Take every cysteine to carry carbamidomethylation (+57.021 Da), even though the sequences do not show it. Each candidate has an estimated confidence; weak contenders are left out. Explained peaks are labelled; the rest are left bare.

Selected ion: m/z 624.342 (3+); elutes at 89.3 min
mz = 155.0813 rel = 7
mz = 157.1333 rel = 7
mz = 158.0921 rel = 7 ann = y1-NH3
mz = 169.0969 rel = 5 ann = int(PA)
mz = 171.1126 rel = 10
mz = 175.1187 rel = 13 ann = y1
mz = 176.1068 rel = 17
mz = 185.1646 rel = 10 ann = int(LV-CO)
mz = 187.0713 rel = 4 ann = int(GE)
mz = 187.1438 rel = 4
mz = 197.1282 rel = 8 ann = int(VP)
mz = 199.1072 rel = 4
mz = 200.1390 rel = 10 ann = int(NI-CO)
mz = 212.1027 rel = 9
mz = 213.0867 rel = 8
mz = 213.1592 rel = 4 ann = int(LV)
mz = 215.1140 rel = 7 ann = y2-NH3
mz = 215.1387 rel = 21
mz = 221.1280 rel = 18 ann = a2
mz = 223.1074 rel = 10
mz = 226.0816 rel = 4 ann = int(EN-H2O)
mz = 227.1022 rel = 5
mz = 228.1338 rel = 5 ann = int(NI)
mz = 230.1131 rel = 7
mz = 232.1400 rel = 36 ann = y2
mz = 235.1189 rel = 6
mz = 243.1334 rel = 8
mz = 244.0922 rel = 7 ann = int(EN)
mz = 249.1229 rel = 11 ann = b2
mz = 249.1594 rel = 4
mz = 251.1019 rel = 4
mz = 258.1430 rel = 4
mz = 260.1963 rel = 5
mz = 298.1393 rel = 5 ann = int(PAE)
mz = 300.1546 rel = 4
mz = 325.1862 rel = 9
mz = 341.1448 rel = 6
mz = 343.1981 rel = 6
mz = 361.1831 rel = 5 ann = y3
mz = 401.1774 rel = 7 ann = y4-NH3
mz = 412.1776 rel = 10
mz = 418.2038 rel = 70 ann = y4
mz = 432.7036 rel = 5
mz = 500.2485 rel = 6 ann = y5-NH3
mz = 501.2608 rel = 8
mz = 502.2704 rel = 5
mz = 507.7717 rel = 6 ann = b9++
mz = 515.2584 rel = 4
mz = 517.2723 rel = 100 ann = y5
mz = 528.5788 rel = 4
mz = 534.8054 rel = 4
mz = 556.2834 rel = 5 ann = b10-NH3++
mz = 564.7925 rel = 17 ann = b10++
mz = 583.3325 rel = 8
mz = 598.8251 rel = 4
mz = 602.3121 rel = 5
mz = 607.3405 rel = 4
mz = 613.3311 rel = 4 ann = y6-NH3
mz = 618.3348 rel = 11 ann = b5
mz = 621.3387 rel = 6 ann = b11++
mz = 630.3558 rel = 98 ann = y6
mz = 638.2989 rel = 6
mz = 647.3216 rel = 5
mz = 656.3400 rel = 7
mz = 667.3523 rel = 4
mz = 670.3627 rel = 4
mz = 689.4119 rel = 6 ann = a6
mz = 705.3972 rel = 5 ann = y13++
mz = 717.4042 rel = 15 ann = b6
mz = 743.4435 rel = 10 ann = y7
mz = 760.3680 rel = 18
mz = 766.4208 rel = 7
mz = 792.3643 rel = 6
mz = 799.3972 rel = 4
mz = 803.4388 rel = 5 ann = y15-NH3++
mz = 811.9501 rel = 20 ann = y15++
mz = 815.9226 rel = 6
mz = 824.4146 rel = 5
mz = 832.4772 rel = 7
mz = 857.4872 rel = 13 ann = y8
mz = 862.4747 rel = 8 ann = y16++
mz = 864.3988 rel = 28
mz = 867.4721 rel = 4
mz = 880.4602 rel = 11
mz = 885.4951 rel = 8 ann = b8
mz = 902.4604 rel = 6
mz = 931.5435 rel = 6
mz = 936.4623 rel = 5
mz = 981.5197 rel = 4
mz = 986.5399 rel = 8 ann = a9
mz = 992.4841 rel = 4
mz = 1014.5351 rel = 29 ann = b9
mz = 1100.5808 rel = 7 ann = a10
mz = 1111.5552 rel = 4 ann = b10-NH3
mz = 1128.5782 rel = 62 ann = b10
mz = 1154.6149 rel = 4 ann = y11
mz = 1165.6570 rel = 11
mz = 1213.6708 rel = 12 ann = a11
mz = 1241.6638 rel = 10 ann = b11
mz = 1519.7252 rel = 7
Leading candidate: FTNVRVPAENILVGEGR (prob. 99%)
Modifications: none | Calculated monoisotopic mass: 1870.0061 Da | Bond coverage: 14 of 16 | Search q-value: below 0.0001 | From protein: Acyl-CoA dehydrogenase family protein (SPO0879, Q5LV23) | Order not shown by the fragments: N3-V4, P7-A8
Another precursor seems to contribute: LEGASSYPHVTSALAELK, charge 3, m/z 624.99; its peaks: b2 243.1334, y2 260.1963, b3 300.1546, y8 832.4772, y9 931.5435, y11 1165.6570

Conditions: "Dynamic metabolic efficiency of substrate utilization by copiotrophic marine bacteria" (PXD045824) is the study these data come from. The study covers Alteromonas macleodii and Ruegeria pomeroyi DSS-3. Sample details: strain: DSS-3; material: cells; medium: glucose + acetate. The protein sample was treated with trypsin for digestion. Spectra were acquired on Orbitrap Fusion.